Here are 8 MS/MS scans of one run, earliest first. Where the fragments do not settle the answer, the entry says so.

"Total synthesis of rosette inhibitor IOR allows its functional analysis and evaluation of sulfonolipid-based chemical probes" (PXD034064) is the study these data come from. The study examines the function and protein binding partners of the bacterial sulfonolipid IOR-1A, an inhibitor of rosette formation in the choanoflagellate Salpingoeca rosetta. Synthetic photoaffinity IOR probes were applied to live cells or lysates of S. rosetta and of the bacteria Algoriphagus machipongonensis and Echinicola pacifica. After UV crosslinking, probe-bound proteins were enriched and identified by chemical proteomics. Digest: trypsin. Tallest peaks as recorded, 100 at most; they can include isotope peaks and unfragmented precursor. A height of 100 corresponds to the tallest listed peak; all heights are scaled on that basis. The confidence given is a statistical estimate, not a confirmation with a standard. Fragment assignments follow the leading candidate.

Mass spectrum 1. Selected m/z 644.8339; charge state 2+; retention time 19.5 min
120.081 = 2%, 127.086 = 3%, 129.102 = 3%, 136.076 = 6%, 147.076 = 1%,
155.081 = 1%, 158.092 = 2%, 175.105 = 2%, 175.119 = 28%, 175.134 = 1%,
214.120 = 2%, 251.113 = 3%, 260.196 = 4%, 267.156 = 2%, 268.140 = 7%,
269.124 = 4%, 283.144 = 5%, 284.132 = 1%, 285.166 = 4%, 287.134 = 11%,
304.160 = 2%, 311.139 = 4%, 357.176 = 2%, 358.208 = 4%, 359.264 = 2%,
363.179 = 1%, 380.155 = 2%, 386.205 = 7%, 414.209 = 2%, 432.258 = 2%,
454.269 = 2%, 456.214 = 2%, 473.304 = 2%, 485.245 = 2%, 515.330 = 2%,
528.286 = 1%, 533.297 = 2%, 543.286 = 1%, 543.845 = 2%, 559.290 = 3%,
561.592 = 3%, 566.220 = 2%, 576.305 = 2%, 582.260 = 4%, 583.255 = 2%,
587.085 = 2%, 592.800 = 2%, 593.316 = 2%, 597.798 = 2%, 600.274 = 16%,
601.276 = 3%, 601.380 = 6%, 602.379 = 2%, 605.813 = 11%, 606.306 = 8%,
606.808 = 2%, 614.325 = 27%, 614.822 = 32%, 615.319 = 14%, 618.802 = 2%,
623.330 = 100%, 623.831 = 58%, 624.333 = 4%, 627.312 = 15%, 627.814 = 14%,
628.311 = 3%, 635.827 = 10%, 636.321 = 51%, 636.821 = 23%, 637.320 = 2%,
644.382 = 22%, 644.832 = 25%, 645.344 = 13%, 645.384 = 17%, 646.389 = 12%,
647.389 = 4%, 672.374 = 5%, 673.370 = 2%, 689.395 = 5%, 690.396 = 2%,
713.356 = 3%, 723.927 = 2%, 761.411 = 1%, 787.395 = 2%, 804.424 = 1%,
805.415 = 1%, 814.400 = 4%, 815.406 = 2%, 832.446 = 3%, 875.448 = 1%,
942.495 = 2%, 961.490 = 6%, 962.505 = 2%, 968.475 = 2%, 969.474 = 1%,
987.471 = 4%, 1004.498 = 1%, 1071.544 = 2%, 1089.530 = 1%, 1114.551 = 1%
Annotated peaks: 158.092 y1-NH3 | 175.119 y1 | 267.156 b2-H2O | 268.140 b2-NH3 | 285.166 b2 | 287.134 y2-NH3 | 304.160 y2 | 357.176 b6²⁺ | 414.209 b3 | 485.245 b4 | 559.290 y4-NH3 | 576.305 y4 | 582.260 b5-H2O | 583.255 b5-NH3 | 600.274 b5 | 601.276 b5 iso1 | 635.827 parent-H2O²⁺ | 636.321 parent-NH3²⁺ | 636.821 parent-NH3²⁺ iso1 | 637.320 parent-NH3²⁺ iso2 | 644.832 parent²⁺ | 672.374 y5-NH3 | 689.395 y5 | 690.396 y5 iso1 | 713.356 b6 | 787.395 y6-NH3 | 804.424 y6 | 814.400 b7 | 815.406 b7 iso1 | 875.448 y7 | 968.475 b8-NH3 | 969.474 b8-NH3 iso1 | 987.471 y8-NH3 | 1004.498 y8 | 1114.551 b9
Sequences that fit:
  QREADITK[Carbamyl]ER: 90%
PTMs: carbamylation on K8
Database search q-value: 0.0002
Organism: Salpingoeca rosetta

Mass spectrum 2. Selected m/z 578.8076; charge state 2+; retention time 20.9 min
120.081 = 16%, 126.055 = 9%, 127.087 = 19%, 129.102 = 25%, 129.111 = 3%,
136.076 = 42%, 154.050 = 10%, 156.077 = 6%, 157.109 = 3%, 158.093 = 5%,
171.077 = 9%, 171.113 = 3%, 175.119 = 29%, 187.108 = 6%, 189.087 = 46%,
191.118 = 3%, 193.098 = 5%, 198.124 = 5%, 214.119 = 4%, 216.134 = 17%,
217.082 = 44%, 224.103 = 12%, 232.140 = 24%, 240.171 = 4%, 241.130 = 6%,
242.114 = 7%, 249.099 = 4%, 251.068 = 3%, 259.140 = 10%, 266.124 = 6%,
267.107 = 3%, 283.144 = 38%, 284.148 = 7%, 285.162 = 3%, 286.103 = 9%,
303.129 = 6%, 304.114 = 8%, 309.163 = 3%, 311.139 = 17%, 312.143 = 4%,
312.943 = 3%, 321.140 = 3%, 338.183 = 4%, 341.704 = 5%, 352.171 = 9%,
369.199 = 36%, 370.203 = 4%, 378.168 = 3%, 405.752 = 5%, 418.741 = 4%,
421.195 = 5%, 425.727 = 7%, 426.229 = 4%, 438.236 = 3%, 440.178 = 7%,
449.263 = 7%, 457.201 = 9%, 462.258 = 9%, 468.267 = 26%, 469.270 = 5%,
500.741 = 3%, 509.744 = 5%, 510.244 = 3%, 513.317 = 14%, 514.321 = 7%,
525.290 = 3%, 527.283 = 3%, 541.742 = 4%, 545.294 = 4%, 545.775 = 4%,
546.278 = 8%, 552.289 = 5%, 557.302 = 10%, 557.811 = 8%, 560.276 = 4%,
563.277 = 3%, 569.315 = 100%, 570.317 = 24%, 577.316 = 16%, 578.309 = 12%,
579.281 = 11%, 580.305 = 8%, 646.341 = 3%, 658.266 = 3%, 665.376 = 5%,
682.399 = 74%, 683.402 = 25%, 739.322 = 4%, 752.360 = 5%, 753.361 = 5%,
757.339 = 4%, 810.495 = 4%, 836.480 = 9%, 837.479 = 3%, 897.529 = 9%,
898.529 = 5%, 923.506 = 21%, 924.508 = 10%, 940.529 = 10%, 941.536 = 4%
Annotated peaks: 157.109 y1-H2O | 158.093 y1-NH3 | 175.119 y1 | 189.087 a2 | 217.082 b2 | 232.140 y2 | 241.130 int SK[Carbamyl]-H2O | 259.140 int SK[Carbamyl] | 285.162 y5²⁺ | 286.103 b3-H2O | 304.114 b3 | 338.183 int TVH | 341.704 y6²⁺ | 352.171 y3-NH3 | 369.199 y3 | 370.203 y3 iso1 | 418.741 y7-NH3²⁺ | 457.201 b4-H2O | 462.258 y8-NH3²⁺ | 468.267 y4 | 469.270 y4 iso1 | 552.289 y5-NH3 | 569.315 y5 | 570.317 y5 iso1 | 665.376 y6-NH3 | 682.399 y6 | 683.402 y6 iso1 | 836.480 y7-NH3 | 837.479 y7-NH3 iso1 | 923.506 y8-NH3 | 924.508 y8-NH3 iso1 | 940.529 y8 | 941.536 y8 iso1
Sequences that fit:
  SESK[Carbamyl]ITVHGR: 90%
PTMs: carbamylation on K4
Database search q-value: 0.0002
Organism: Salpingoeca rosetta

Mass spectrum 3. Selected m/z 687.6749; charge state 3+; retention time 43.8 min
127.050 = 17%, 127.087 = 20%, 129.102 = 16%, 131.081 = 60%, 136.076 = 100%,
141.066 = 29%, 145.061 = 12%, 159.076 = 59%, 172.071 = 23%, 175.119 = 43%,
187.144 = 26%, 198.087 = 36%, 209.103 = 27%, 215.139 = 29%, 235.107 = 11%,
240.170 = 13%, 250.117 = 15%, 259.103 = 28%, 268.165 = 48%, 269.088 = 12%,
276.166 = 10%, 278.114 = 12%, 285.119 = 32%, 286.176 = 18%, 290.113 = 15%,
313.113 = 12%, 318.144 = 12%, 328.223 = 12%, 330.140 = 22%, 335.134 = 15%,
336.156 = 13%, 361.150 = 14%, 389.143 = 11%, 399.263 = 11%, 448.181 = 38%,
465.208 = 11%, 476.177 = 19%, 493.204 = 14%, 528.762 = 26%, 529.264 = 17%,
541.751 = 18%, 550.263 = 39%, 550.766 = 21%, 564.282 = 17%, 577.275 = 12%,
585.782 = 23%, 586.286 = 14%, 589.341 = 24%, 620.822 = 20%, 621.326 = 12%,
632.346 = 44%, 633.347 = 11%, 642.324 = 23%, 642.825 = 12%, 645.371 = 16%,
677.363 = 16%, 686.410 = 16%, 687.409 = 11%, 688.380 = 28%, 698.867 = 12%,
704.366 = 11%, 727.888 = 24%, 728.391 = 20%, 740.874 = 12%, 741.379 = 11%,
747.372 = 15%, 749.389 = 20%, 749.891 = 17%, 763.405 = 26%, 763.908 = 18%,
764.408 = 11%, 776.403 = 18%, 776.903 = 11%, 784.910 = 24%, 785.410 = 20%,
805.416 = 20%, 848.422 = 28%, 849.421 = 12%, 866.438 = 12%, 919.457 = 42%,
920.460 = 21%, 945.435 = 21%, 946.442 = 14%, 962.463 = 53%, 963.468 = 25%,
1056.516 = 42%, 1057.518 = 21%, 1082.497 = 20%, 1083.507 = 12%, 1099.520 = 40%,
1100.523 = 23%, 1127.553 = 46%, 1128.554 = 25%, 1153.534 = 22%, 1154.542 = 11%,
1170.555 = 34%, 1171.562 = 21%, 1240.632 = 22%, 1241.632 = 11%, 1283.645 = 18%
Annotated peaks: 127.050 int SG-H2O | 131.081 a2 | 136.076 Imm-Y | 141.066 b2-H2O | 145.061 int SG | 159.076 b2 | 172.071 int GN | 175.119 y1 | 187.144 int TI-CO | 198.087 b3-H2O | 209.103 int AH | 215.139 int TI | 235.107 int YA | 250.117 int NY-CO | 259.103 int SGN | 268.165 int ATI-H2O | 276.166 y2 | 278.114 int NY | 286.176 int ATI | 313.113 b4-NH3 | 318.144 int YAT-H2O | 328.223 int TII | 330.140 b4 | 335.134 int GNY | 336.156 int YAT | 465.208 a5 | 476.177 b5-NH3 | 493.204 b5 | 541.751 y9-NH3²⁺ | 550.263 y9²⁺ | 550.766 y9²⁺ iso1 | 577.275 y10-NH3²⁺ | 585.782 y10²⁺ | 586.286 y10²⁺ iso1 | 632.346 y5 | 633.347 y5 iso1 | 642.324 y11²⁺ | 642.825 y11²⁺ iso1 | 698.867 y12²⁺ | 740.874 y13-NH3²⁺ | 741.379 y13-NH3²⁺ iso1 | 747.372 y6 | 749.389 y13²⁺ | 749.891 y13²⁺ iso1 | 776.403 y14-NH3²⁺ | 776.903 y14-NH3²⁺ iso1 | 784.910 y14²⁺ | 785.410 y14²⁺ iso1 | 848.422 y7 | 849.421 y7 iso1 | 866.438 y15²⁺ | 945.435 y8-NH3 | 946.442 y8-NH3 iso1 | 962.463 y8 | 963.468 y8 iso1 | 1082.497 y9-NH3 | 1083.507 y9-NH3 iso1 | 1099.520 y9 | 1100.523 y9 iso1 | 1153.534 y10-NH3 | 1154.542 y10-NH3 iso1 | 1170.555 y10 | 1171.562 y10 iso1 | 1283.645 y11
Sequences that fit:
  ASGNYATIIAHNTDANK[Carbamyl]TR: 85%
  something else: 15%
PTMs: carbamylation on K17
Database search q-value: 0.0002
Organism: Salpingoeca rosetta

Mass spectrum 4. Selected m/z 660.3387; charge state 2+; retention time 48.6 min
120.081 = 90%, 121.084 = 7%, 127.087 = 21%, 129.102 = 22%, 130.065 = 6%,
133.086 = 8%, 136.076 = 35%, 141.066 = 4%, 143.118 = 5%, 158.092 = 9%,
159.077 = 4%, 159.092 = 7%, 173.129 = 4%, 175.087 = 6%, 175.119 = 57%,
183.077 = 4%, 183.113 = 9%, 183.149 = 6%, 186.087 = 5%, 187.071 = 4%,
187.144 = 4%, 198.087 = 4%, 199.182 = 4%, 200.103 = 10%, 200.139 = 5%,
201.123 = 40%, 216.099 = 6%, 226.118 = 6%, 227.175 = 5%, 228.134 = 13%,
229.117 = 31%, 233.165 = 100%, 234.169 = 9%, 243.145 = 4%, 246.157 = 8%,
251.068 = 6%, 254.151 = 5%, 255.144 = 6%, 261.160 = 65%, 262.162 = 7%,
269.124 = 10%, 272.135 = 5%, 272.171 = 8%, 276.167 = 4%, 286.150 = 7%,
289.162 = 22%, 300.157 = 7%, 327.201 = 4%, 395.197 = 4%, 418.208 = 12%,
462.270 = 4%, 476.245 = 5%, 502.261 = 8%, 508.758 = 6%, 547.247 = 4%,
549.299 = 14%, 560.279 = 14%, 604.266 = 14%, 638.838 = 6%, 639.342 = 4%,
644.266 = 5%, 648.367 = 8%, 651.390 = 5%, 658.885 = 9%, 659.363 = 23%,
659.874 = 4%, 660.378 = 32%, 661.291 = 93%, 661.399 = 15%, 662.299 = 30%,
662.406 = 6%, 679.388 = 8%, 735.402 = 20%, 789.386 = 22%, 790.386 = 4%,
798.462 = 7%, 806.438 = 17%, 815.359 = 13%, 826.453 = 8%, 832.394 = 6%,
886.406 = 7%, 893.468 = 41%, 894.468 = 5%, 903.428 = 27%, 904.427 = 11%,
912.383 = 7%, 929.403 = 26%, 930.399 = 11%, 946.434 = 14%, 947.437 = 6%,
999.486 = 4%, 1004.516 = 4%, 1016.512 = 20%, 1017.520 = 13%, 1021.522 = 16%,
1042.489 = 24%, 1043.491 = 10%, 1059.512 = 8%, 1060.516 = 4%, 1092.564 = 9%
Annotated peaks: 120.081 Imm-F | 121.084 Imm-F iso1 | 158.092 y1-NH3 | 159.077 int GE-CO | 175.119 y1 | 187.071 int GE | 199.182 int LL-CO | 200.139 int LN-CO | 227.175 int LL | 228.134 int LN | 233.165 a2 | 234.169 a2 iso1 | 261.160 b2 | 262.162 b2 iso1 | 272.135 y2-NH3 | 286.150 int NK[Carbamyl] | 289.162 y2 | 418.208 y3 | 547.247 y4 | 604.266 y5 | 644.266 y6-NH3 | 815.359 y7-NH3 | 832.394 y7 | 929.403 y8-NH3 | 930.399 y8-NH3 iso1 | 946.434 y8 | 947.437 y8 iso1 | 1042.489 y9-NH3 | 1043.491 y9-NH3 iso1 | 1059.512 y9 | 1060.516 y9 iso1
Sequences that fit:
  FLLNK[Carbamyl]GGEENR: 50%
  [Carbamyl]-FLLNKGGEENR: 25%
  something else: 25%
The fragments leave the site open.

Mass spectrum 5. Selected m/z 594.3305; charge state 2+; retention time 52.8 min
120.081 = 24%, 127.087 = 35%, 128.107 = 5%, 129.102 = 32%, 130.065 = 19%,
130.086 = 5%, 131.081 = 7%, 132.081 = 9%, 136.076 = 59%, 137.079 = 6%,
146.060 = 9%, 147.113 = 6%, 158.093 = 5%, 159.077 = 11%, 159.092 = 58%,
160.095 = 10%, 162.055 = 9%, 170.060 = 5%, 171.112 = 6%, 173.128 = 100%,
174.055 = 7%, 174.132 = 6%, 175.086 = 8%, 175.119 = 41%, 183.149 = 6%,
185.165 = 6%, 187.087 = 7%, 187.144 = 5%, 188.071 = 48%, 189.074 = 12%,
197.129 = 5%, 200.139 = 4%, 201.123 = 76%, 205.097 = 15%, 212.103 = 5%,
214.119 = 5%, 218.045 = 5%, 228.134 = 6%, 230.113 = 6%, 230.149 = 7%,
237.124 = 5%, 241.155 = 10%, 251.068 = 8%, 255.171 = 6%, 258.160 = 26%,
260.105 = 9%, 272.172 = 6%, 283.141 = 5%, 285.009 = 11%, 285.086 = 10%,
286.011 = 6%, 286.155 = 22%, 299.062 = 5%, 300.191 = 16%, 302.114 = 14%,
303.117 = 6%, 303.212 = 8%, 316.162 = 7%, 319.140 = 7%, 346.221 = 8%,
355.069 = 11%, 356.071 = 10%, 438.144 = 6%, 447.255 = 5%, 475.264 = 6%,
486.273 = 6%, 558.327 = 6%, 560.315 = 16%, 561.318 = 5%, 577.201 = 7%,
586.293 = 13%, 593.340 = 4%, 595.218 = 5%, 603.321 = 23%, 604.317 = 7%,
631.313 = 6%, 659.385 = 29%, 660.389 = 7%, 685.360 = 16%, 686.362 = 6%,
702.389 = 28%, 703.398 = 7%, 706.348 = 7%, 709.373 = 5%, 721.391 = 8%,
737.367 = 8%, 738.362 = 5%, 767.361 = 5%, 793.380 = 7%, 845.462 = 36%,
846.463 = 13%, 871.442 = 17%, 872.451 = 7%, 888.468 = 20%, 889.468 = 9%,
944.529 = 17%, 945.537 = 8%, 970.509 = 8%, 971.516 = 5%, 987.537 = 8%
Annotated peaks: 158.093 y1-NH3 | 159.092 Imm-W | 160.095 Imm-W iso1 | 173.128 a2 | 174.132 a2 iso1 | 175.119 y1 | 201.123 b2 | 300.191 b3 | 346.221 y2 | 475.264 y3 | 486.273 b4 | 586.293 y4-NH3 | 603.321 y4 | 685.360 y5-NH3 | 686.362 y5-NH3 iso1 | 702.389 y5 | 703.398 y5 iso1 | 871.442 y6-NH3 | 872.451 y6-NH3 iso1 | 888.468 y6 | 889.468 y6 iso1 | 970.509 y7-NH3 | 971.516 y7-NH3 iso1 | 987.537 y7
Sequences that fit:
  SIVWVQEK[Carbamyl]R: 90%
PTMs: carbamylation on K8
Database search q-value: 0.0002
Organism: Salpingoeca rosetta

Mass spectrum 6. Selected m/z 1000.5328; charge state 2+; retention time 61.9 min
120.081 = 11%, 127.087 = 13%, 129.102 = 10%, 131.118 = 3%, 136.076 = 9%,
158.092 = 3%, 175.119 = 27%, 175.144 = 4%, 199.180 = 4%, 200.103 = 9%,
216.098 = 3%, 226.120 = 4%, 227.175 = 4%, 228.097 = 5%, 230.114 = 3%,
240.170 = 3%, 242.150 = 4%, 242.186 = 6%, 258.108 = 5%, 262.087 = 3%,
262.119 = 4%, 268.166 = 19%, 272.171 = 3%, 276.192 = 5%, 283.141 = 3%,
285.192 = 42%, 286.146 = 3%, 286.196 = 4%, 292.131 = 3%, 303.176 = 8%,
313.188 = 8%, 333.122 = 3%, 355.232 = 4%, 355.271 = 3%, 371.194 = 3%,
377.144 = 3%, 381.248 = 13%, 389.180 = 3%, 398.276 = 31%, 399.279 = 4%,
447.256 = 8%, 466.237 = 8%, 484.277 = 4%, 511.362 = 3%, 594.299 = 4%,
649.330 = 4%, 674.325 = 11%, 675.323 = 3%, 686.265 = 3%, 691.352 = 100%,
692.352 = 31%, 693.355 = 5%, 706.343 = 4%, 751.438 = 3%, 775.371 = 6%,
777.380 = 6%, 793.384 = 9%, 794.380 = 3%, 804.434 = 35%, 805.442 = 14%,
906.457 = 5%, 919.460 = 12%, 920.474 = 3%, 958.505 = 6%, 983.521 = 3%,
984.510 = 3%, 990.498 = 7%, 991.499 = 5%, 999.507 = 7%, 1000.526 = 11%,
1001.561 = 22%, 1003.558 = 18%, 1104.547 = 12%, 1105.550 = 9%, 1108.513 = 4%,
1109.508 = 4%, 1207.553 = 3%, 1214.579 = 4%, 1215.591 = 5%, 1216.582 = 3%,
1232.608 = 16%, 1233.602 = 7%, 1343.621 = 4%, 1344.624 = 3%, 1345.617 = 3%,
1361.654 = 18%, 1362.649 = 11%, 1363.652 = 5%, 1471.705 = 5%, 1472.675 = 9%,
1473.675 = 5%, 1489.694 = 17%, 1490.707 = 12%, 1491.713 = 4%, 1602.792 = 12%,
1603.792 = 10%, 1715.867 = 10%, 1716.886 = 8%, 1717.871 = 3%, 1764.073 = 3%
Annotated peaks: 136.076 Imm-Y | 158.092 y1-NH3 | 175.119 y1 | 199.180 int LL-CO | 226.120 int PQ | 227.175 int LL | 230.114 int QE-CO | 242.150 int LQ | 258.108 int QE | 268.166 b2-NH3 | 285.192 b2 | 286.146 y2-NH3 | 286.196 b2 iso1 | 292.131 int QY | 303.176 y2 | 355.232 int LLQ | 371.194 int LQE | 381.248 b3-NH3 | 389.180 int PQY | 398.276 b3 | 399.279 b3 iso1 | 466.237 y3 | 484.277 int LLQE | 511.362 b4 | 594.299 y4 | 674.325 y5-NH3 | 675.323 y5-NH3 iso1 | 691.352 y5 | 692.352 y5 iso1 | 693.355 y5 iso2 | 751.438 b6-NH3 | 793.384 y13-NH3²⁺ | 804.434 y6 | 805.442 y6 iso1 | 919.460 y7 | 990.498 y8 | 991.499 y8 iso1 | 1000.526 parent²⁺ | 1104.547 y9 | 1105.550 y9 iso1 | 1214.579 y10-H2O | 1215.591 y10-H2O iso1 | 1232.608 y10 | 1233.602 y10 iso1 | 1343.621 y11-H2O | 1344.624 y11-H2O iso1 | 1345.617 y11-H2O iso2 | 1361.654 y11 | 1362.649 y11 iso1 | 1363.652 y11 iso2 | 1471.705 y12-H2O | 1472.675 y12-NH3 | 1473.675 y12-NH3 iso1 | 1489.694 y12 | 1490.707 y12 iso1 | 1491.713 y12 iso2 | 1602.792 y13 | 1603.792 y13 iso1 | 1715.867 y14
Sequences that fit:
  IK[Carbamyl]LLQEQNADIPQYQR: 90%
PTMs: carbamylation on K2
Organism: Salpingoeca rosetta

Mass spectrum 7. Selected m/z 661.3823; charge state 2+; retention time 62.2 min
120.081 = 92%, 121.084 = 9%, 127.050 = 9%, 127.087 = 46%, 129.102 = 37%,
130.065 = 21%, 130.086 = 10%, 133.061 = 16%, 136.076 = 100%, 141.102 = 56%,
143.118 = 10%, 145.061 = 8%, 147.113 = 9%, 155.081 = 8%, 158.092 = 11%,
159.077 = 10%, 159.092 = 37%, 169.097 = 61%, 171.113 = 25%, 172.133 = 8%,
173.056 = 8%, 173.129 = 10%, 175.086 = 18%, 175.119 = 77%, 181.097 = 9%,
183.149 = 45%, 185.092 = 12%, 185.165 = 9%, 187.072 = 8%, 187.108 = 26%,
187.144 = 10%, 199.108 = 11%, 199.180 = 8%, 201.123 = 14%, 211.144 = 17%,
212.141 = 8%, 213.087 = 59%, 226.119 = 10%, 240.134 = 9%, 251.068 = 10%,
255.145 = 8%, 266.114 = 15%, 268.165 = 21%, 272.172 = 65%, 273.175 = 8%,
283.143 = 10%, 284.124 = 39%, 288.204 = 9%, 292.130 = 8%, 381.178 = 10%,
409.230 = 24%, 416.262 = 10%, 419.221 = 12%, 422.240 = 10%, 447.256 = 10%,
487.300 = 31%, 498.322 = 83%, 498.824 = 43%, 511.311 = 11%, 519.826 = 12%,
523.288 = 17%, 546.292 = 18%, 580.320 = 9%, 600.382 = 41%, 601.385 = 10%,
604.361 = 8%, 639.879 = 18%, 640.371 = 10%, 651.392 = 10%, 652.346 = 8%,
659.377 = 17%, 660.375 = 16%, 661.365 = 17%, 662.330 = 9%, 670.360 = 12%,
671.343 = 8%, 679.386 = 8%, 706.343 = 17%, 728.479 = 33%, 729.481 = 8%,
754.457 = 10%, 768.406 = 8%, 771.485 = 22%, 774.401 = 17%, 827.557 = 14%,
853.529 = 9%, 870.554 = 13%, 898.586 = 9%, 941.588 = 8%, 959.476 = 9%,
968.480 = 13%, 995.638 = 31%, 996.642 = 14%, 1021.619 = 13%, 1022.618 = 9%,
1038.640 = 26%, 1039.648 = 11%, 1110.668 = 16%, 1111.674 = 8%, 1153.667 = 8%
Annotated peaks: 141.102 a2 | 158.092 y1-NH3 | 169.097 b2 | 175.119 y1 | 266.114 b3-H2O | 268.165 int PAV | 284.124 b3 | 288.204 y2 | 381.178 b4 | 409.230 b8-H2O²⁺ | 416.262 y3 | 487.300 y4 | 511.311 y9-NH3²⁺ | 519.826 y9²⁺ | 600.382 y5 | 601.385 y5 iso1 | 754.457 y6-NH3 | 771.485 y6 | 853.529 y7-NH3 | 870.554 y7 | 941.588 y8 | 1021.619 y9-NH3 | 1022.618 y9-NH3 iso1 | 1038.640 y9 | 1039.648 y9 iso1 | 1153.667 y10
Sequences that fit:
  APDPAVK[Carbamyl]IAQLR: 90%
PTMs: carbamylation on K7
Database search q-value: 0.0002
Organism: Salpingoeca rosetta

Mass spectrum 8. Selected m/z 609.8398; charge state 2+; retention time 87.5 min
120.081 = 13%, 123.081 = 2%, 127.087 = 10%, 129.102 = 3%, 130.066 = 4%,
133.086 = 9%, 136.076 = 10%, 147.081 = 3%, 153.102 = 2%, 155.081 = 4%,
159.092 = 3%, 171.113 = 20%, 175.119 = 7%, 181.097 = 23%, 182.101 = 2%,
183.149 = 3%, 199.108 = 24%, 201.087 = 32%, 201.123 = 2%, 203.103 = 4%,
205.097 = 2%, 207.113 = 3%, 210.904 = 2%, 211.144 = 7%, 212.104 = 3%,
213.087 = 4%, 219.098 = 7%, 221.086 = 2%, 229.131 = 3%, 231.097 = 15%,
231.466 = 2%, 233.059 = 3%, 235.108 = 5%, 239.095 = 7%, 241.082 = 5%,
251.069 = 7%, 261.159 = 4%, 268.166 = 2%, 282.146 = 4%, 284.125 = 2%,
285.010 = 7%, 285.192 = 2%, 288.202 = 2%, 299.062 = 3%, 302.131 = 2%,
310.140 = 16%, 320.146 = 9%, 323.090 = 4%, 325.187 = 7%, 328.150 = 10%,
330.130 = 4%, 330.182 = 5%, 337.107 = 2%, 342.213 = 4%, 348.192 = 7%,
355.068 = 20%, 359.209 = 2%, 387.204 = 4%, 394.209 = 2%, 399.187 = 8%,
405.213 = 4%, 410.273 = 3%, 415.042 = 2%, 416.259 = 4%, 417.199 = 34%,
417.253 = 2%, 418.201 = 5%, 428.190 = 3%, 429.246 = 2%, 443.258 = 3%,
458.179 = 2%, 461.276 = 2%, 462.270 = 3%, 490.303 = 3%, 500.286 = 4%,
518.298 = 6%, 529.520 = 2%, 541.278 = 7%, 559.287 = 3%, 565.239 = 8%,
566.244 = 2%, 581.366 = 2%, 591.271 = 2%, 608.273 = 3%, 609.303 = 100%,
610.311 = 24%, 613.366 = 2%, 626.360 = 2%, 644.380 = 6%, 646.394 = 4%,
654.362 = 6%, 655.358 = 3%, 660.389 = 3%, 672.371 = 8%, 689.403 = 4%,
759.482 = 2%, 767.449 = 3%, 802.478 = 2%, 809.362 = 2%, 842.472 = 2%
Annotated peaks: 120.081 Imm-F | 201.087 y2-H2O | 212.104 b2-NH3 | 219.098 y2 | 229.131 b2 | 302.131 y3-H2O | 310.140 int PTE-H2O | 320.146 y3 | 325.187 b3-NH3 | 328.150 int PTE | 330.182 int LSF-H2O | 342.213 b3 | 348.192 int LSF | 399.187 y4-H2O | 405.213 int GLSF | 417.199 y4 | 418.201 y4 iso1 | 429.246 b4 | 461.276 int LSFL | 559.287 b5-NH3 | 672.371 b6-NH3 | 689.403 b6 | 802.478 b7
Sequences that fit:
  K[Carbamyl]GLSFLLPTEA: 85%
  something else: 15%
PTMs: carbamylation on K1